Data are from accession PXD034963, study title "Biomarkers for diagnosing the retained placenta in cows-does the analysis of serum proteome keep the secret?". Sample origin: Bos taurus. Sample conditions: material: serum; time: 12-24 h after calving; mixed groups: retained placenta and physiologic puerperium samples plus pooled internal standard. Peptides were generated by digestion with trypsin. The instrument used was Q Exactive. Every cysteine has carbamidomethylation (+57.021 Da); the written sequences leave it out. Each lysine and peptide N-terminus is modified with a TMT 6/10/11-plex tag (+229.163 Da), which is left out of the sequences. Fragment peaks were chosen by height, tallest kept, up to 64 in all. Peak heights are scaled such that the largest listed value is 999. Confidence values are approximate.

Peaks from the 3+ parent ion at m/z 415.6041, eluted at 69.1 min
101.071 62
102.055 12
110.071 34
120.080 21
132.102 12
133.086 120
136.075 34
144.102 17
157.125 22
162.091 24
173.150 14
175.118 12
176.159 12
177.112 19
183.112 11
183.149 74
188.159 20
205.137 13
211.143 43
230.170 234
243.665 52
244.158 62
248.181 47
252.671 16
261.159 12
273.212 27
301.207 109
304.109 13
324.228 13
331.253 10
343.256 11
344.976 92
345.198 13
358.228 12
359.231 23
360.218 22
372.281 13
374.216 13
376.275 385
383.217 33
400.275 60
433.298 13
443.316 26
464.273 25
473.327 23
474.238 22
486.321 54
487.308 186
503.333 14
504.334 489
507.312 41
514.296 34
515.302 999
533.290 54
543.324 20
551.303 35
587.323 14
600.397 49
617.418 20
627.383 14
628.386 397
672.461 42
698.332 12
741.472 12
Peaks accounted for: immonium Q = 101.071; whole tag = 230.170; y2-NH3++ = 244.158; y2++ = 252.671; a1 = 273.212; b1 = 301.207; a2 = 372.281; y1 = 376.275; b2 = 400.275; y2-H2O = 486.321; a3 = 487.308; y2 = 504.334; b3 = 515.302; y3-NH3 = 600.397; y3 = 617.418; b4 = 628.386; b5 = 741.472
Rank 1: AVDLIQK (confidence 0.99)
Modified residues: only the fixed ones | Formula: C51[13C]8H103N11[15N]2O15 | Monoisotopic mass: 1243.7906 Da | Backbone bonds with an ion: 6 of 6 | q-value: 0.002 | Residues whose order the peaks leave open: none